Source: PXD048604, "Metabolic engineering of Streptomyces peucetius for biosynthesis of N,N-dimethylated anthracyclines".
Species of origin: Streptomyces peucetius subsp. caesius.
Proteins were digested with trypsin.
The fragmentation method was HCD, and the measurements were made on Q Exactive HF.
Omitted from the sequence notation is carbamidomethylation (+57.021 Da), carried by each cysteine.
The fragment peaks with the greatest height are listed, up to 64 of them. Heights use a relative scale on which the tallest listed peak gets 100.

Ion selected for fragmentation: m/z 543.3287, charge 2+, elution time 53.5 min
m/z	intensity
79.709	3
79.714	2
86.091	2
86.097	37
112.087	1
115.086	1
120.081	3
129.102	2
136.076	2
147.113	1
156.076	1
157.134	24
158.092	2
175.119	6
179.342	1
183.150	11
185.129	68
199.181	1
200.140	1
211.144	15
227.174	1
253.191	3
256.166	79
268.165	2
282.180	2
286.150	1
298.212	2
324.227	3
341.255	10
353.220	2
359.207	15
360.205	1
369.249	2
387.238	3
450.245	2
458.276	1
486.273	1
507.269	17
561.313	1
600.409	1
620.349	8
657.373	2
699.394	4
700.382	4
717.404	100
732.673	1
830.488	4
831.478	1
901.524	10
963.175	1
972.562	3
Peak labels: 175.12 is y1, 450.25 is y4, 507.27 is y5, 620.35 is y6, 717.40 is y7, 359.21 is y7++, 830.49 is y8, 901.52 is y9, 972.56 is y10, 185.13 is b2, 256.17 is b3, 369.25 is b4, 158.09 is y1-NH3, 286.15 is y3-NH3, 700.38 is y7-NH3, 157.13 is a2, 341.26 is a4, 183.15 is internal LP-CO, 211.14 is internal LP, 268.17 is internal PLG, 282.18 is internal ALP, 324.23 is internal LPL, 353.22 is internal AALP, 486.27 is internal PLGFA, 86.10 is imm L/I, 112.09 is imm R-NH3, 120.08 is imm F
Peptide: LAALPLGFAGR, probability 0.99
Mods: none
Elemental formula: C51H84N14O12
Theoretical neutral mass: 1084.6393 Da
Mass error: +3.3 ppm
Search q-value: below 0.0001
Order not shown by the fragments: F8-G10